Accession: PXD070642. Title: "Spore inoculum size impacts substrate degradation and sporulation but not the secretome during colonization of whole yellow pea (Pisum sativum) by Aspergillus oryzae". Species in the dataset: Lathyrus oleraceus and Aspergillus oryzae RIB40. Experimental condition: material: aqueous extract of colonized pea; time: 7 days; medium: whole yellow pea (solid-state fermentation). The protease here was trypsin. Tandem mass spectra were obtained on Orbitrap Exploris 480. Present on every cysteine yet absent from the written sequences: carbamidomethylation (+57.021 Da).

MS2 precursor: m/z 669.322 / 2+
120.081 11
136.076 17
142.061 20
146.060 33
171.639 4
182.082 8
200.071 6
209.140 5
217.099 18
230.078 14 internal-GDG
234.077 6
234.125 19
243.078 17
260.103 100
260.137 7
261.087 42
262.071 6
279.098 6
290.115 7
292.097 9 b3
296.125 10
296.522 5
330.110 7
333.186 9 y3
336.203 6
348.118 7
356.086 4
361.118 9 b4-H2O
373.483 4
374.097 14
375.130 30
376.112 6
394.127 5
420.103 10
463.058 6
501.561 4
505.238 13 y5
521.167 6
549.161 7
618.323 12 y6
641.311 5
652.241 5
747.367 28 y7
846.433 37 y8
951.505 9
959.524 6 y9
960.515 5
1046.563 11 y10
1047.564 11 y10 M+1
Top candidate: SGM(+15.99)SLVELGDGTR
Confidence: secure
Formula: C53H92N16O22S
Calculated monoisotopic mass: 1336.6293 Da
Cleavages seen: 7 of 12
Source protein: Probable beta-galactosidase B (lacB, Q2U6P1)
Position in protein: 560-572
Residues the ladder does not order: S1-M3, G9-D10, G11-R13